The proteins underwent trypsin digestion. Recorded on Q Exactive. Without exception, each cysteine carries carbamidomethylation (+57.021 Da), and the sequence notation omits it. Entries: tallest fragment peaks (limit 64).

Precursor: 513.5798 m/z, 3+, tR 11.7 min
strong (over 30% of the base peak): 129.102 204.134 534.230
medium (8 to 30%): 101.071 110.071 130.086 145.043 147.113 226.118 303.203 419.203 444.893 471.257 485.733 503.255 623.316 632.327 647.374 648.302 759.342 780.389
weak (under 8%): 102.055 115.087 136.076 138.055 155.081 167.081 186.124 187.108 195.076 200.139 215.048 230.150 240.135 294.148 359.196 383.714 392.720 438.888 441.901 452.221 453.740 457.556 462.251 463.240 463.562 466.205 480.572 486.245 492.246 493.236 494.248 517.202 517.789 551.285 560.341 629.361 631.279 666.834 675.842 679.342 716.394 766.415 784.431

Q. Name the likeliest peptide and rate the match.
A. RFDDPQTQKEM(+15.99)K [confident]

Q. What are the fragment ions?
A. 147.113: y1, 294.148: y2, 551.285: y4, 679.342: y5, 780.389: y6, 503.255: y8++, 419.203: b3, 534.230: b4, 631.279: b5, 759.342: b6, 129.102: y1-H2O, 130.086: y1-NH3, 230.150: y2-CH4SO, 716.394: y6-CH4SO, 471.257: y8-CH4SO++, 494.248: y8-H2O++, 517.202: b4-NH3, 492.246: precursor-CH4SO+++, 101.071: immonium Q, 102.055: immonium E

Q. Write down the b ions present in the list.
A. b3, b4, b5 and b6.

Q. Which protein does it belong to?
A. Heat shock 70 kDa protein, mitochondrial (LOC104228492, A0A1U7WX48, Nicotiana sylvestris), residues 131 to 142; the same sequence is also encoded elsewhere (other genes: 5).